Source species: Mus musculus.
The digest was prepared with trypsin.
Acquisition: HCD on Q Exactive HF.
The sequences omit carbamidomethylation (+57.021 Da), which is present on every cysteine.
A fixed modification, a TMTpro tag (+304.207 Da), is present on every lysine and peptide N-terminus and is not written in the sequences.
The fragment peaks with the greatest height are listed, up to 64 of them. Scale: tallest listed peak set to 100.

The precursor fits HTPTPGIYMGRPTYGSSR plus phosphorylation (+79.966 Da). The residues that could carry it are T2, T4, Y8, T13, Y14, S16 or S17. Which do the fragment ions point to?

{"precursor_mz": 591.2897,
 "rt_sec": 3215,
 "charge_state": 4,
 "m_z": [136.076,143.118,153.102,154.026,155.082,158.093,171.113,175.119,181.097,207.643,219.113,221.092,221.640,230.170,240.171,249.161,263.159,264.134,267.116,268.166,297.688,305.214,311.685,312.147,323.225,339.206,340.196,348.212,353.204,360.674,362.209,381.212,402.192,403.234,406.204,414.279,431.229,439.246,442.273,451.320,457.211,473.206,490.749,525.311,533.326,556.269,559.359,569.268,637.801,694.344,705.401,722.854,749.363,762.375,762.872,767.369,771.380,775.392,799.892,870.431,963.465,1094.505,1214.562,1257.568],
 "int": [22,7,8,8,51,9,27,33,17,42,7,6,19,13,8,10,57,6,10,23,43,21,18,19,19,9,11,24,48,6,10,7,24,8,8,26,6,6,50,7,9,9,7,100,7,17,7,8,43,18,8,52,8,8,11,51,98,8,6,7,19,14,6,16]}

Answer: T2 (HT[Phospho]PTPGIYMGRPTYGSSR). The site that agrees with b_2^2 at 312.147, b_3^2 at 360.674 and y_16^2 at 870.431 is T2 and not T4. Modification at T2 explains y_11^2 at 637.801, y_13^2 at 722.854 and y_14^2 at 771.380; modification at Y8 does not. The assignment to T2 agrees with y_13^2 at 722.854, y_7 at 767.369 and y_14^2 at 771.380, while the assignment to T13 does not.

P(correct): 0.99
Assigned peaks: imm(Y) 136.076, GI-CO internal 143.118, PG internal 155.082, y_1-NH3 158.093, GI internal 171.113, y_1 175.119, YG internal 221.092, b_1^2 221.640, b_2-H3PO4^2 263.159, PGI internal 268.166, cleaved tag 305.214, b_3-H3PO4^2 311.685, b_2^2 312.147, b_3^2 360.674, b_4-H3PO4^2 362.209, b_4-H2O^2 402.192, y_4 406.204, a_1 414.279, PGIY internal 431.229, b_6-H3PO4^2 439.246, b_1 442.273, y_9^2 490.749, b_2-H3PO4 525.311, y_10^2 556.269, y_5 569.268, y_11^2 637.801, y_12^2 694.344, y_13^2 722.854, y_7-H2O 749.363, y_14-H2O^2 762.375, y_14-NH3^2 762.872, y_7 767.369, y_14^2 771.380, y_16^2 870.431, y_9-NH3 963.465, b_17^2 1094.505, y_11-NH3 1257.568